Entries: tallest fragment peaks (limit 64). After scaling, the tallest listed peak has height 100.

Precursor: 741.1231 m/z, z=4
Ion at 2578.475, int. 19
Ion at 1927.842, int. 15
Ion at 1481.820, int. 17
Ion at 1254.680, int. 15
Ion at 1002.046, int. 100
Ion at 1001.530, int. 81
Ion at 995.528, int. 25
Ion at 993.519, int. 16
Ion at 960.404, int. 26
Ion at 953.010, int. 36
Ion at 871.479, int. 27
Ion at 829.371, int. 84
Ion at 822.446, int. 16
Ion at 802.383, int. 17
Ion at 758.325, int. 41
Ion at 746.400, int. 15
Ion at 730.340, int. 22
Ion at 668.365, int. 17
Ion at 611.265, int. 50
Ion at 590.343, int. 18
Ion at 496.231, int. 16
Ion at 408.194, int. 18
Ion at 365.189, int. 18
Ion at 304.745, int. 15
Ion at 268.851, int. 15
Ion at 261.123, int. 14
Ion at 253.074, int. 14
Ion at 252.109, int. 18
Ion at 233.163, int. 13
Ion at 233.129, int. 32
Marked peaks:
y5: 590.343
y8 +EYL: 995.528
y10 +MK: 1254.680
y12 +QV: 1481.820
y14++ +FI: 871.479
y15++ +Y: 953.010
y16++ +P: 1001.530
b2 +HN: 252.109
b3 +I: 365.189
b4 +M: 496.231
b5 +D: 611.265
b6 +F: 758.325
b7 +A: 829.371
b8 +M: 960.404
y11-H2O++: 668.365
int. PY-CO: 233.129
int. PY: 261.123
First choice: HNIMDFAMPYFIQVMKEYLTKVDK
Certainty: high
Monoisotopic mass: 2960.4639 Da; Intensity explained: 65%; Cleavages seen: 13 of 23; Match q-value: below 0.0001; Observed mass: 2960.463 Da; Order not shown by the fragments: H1-N2, F11-I12, Q13-V14, M15-K16, E17-L19, T20-K24

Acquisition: This sample is of Mus musculus origin. Digestion was done with trypsin. How were the spectra acquired? On Orbitrap Exploris 480, using HCD.